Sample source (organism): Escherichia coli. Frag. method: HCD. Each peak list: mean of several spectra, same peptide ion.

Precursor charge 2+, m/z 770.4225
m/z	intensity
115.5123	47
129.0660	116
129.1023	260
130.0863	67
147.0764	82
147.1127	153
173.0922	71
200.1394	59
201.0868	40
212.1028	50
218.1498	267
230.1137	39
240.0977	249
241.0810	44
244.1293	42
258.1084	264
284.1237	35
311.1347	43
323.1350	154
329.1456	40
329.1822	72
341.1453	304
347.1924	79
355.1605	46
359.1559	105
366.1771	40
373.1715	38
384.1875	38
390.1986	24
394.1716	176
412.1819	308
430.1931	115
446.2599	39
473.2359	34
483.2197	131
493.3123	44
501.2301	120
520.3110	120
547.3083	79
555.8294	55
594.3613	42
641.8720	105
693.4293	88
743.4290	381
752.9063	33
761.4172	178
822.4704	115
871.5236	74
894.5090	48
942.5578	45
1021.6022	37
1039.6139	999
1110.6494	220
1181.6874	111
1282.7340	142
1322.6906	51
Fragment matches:
* 1039.6139 = y10
* 743.4290 = y7
* 412.1819 = b4-H2O
* 341.1453 = b3-H2O
* 218.1498 = y2
* 258.1084 = b2
* 129.1023 = y1-H2O
* 240.0977 = b2-H2O
* 1110.6494 = y11
* 761.4172 = precursor-H2O 2+
* 147.1127 = y1
* 1282.7340 = y13
* 483.2197 = b5-H2O
* 501.2301 = b5
* 520.3110 = y10 2+
* 430.1931 = b4
* 1181.6874 = y12
* 359.1559 = b3
* 641.8720 = y13 2+
* 547.3083 = y5
* 347.1924 = y3
* 871.5236 = y8
* 329.1822 = y3-H2O
* 173.0922 = internal-TA
* 130.0863 = y1-NH3
* 200.1394 = y2-H2O
* 555.8294 = y11 2+
* 1322.6906 = b13
* 942.5578 = y9
* 241.0810 = b2-NH3
* 493.3123 = internal-PAKPV
* 244.1293 = internal-TAA
* 594.3613 = internal-PAKPVT
* 201.0868 = internal-EA
* 230.1137 = a2
* 446.2599 = y4
* 1021.6022 = y10-H2O
* 473.2359 = a5
Leading candidate: EQTAAPAKPVTVEAK (99%)
Mods: none
Chemical formula: C67H114N18O23
Theoretical neutral mass: 1538.8304 Da
Taxon: Escherichia coli